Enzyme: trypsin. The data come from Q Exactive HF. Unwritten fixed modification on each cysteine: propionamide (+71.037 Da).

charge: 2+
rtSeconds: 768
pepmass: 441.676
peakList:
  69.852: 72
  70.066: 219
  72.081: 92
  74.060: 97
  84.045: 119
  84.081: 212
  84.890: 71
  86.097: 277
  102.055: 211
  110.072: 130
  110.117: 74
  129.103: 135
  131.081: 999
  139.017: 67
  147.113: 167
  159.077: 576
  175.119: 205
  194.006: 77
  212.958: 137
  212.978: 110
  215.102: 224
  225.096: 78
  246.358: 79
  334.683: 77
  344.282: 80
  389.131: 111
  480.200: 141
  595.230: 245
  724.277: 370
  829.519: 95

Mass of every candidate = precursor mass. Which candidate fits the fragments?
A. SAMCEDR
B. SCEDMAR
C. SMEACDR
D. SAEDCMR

Option D, SAEDCMR.

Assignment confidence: 90%
Peaks accounted for:
84.045 imm E-H2O
102.055 imm E
131.081 a2+
159.077 b2+
175.119 y1+
480.200 y3+
595.230 y4+
724.277 y5+